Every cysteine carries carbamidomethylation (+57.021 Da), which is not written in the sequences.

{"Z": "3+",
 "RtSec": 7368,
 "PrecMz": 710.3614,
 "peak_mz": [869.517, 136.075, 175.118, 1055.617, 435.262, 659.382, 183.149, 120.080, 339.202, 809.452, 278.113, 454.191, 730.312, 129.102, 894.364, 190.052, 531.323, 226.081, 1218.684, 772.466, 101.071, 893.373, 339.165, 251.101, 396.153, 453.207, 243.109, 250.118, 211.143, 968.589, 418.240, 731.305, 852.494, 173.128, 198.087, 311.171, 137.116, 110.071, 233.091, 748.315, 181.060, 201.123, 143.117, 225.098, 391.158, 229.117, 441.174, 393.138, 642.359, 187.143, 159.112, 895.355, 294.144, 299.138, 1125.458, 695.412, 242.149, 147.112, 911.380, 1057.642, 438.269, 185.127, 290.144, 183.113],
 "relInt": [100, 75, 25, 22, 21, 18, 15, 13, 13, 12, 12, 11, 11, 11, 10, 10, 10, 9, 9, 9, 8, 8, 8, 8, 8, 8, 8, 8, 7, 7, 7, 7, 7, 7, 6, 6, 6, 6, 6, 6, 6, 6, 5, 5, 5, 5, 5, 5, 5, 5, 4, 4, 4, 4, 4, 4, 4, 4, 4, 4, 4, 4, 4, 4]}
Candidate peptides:
1) QNLDYNYYSVPIQIKDR	very high
PTMs: none
Elemental formula: C96H145N25O30
Calculated mass: 2128.0589 Da
Source protein: Desmocollin-1 (DSC1, Q08554)
Measured neutral mass: 2128.062 Da
Order not shown by the fragments: Q1-N2, L3-Y7
Matched peaks: 175.118 y1+, 290.144 y2+, 418.240 y3+, 531.323 y4+, 659.382 y5+, 772.466 y6+, 869.517 y7+, 435.262 y7++, 968.589 y8+, 1055.617 y9+, 1218.684 y10+, 243.109 b2+, 911.380 b7+, 642.359 y5-NH3+, 852.494 y7-NH3+, 225.098 b2-H2O+, 226.081 b2-NH3+, 339.165 b3-NH3+, 453.207 b4-H2O+, 454.191 b4-NH3+, 730.312 b6-H2O+, 893.373 b7-H2O+, 894.364 b7-NH3+, 101.071 a1+, 183.149 PI-CO internal, 201.123 LD-CO internal, 211.143 PI internal, 229.117 LD internal, 233.091 YS-H2O internal, 242.149 IQ internal, 250.118 YN-CO internal, 251.101 YS internal, 278.113 YN internal, 339.202 PIQ internal, 393.138 DYN internal, 438.269 VPIQ internal, 441.174 YNY internal, 136.075 Y immonium

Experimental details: Origin (species): Homo sapiens. The sample: material: breast tumour tissue (FFPE) spiked with super-SILAC mix. Protein cleavage by trypsin. Precursor fragmentation: HCD.